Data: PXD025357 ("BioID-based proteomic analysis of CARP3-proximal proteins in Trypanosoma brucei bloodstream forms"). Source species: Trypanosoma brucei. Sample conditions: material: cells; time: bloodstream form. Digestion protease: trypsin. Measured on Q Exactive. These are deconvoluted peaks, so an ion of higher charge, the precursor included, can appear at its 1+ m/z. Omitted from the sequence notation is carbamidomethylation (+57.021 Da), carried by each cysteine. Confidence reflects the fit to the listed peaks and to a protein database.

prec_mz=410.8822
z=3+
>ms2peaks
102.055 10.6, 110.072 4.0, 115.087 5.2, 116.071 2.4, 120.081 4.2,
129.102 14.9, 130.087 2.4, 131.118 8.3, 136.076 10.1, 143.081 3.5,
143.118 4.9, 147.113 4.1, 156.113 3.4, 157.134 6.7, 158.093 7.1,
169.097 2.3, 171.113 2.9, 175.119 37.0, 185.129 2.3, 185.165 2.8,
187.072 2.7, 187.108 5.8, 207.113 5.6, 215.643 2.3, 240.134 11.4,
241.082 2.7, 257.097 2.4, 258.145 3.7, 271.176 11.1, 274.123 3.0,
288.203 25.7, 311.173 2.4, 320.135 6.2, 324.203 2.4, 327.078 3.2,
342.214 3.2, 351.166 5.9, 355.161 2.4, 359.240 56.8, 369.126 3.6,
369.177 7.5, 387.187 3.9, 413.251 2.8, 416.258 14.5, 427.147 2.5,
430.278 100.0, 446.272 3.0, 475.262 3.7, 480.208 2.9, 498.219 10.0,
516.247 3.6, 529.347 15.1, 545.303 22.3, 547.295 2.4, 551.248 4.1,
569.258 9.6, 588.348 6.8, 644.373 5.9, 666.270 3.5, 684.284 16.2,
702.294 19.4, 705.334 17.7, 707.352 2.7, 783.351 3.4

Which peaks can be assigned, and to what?
a1	102.055
int AA-CO	115.087
int AA	143.081
int VA-CO	143.118
int AL-CO	157.134
y1-NH3	158.093
int VA	171.113
y1	175.119
int AL	185.129
int AD	187.072
y4^2	215.643
b2-H2O	240.134
b2	258.145
y2-NH3	271.176
y2	288.203
y3-NH3	342.214
y3	359.240
b3-H2O	369.177
b3	387.187
y4-NH3	413.251
y4	430.278
b4-H2O	498.219
y5	529.347
b5-H2O	569.258
y6	644.373
b6-H2O	684.284
b6	702.294
b7-H2O	783.351

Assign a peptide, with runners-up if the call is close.
EKEEADVAALR - 99%

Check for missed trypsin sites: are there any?
n = 1; after K2.

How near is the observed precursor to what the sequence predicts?
The computed m/z is 410.8823; the error is therefore -0.3 ppm.

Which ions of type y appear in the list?
y1, y2, y3, y4, y5 and y6.